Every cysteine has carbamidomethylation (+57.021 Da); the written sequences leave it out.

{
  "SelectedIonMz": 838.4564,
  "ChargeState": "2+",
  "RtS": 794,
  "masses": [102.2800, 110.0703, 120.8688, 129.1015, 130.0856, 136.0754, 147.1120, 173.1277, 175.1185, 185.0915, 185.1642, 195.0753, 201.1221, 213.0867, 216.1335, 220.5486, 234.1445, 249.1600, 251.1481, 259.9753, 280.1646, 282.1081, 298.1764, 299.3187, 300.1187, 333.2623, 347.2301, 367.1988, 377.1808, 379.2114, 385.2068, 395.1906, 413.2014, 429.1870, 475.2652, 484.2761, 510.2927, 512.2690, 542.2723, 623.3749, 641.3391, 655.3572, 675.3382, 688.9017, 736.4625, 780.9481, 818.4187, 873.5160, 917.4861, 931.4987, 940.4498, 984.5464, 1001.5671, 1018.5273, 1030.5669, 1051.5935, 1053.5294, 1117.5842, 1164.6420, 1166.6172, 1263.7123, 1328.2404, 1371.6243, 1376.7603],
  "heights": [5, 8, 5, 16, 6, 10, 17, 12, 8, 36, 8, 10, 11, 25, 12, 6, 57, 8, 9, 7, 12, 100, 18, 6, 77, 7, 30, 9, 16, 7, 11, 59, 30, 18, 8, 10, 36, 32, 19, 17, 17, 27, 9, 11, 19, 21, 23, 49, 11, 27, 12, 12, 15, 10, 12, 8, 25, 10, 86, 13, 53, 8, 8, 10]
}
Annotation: {"147.1120": "y1 +K", "234.1445": "y2 +S", "347.2301": "y3 +L", "510.2927": "y4 +Y", "623.3749": "y5 +L", "736.4625": "y6 +L", "873.5160": "y7 +H", "1001.5671": "y8 +Q", "1164.6420": "y9 +Y", "1263.7123": "y10 +V", "688.9017": "y11^2 +L", "780.9481": "y13^2 +PS", "213.0867": "b2 +DP", "300.1187": "b3 +S", "413.2014": "b4 +L", "512.2690": "b5 +V", "675.3382": "b6 +Y", "940.4498": "b8 +QH", "1053.5294": "b9 +L", "1166.6172": "b10 +L", "129.1015": "y1-H2O", "130.0856": "y1-NH3", "216.1335": "y2-H2O", "984.5464": "y8-NH3", "195.0753": "b2-H2O", "282.1081": "b3-H2O", "395.1906": "b4-H2O", "185.0915": "a2", "385.2068": "a4", "484.2761": "a5", "173.1277": "int. SL-CO", "201.1221": "int. SL", "251.1481": "int. HL", "280.1646": "int. PSL-H2O", "298.1764": "int. PSL", "379.2114": "int. QHL", "429.1870": "int. YQH", "542.2723": "int. YQHL", "110.0703": "imm H", "136.0754": "imm Y"}
Top candidate: DPSLVYQHLLYLSK (99%)
Mods: none
Chemical formula: C79H122N18O22
Theoretical neutral mass: 1674.8981 Da
Precursor mass error: +0.1 ppm
Share of listed intensity explained: 80%
Bond coverage: 13 of 13
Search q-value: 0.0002
Residues the ladder does not order: none

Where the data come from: The digestion used trypsin. Acquisition instrument: Orbitrap Fusion Lumos.